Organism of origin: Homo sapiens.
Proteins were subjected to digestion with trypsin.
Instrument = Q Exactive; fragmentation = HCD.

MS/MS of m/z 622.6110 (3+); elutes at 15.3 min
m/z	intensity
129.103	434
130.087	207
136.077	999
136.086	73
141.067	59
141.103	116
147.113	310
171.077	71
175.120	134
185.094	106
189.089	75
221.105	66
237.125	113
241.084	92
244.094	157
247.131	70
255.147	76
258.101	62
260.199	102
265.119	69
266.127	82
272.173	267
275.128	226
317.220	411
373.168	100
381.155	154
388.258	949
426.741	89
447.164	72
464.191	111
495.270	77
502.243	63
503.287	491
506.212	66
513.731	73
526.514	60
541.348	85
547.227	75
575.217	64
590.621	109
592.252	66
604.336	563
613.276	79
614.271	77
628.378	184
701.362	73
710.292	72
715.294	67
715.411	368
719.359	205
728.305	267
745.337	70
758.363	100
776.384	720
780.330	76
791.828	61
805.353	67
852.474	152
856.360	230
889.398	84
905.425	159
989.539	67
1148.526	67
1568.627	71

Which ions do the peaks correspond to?
147.113 [y1], 260.199 [y2], 317.220 [y3], 388.258 [y4], 503.287 [y5], 604.336 [y6], 719.359 [y7], 776.384 [y8], 905.425 [y9], 1148.526 [y11], 129.103 [y1-H2O], 130.087 [y1-NH3], 758.363 [y8-H2O], 237.125 [internal-YT-CO], 244.094 [internal-QD], 265.119 [internal-YT], 266.127 [internal-HQ], 381.155 [internal-HQD], 136.077 [imm Y]

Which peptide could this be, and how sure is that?
GYTMHQDQEGDTDAGLK (secure, 99%)

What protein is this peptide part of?
Microtubule-associated protein tau (MAPT, P10636), residues 28 to 44.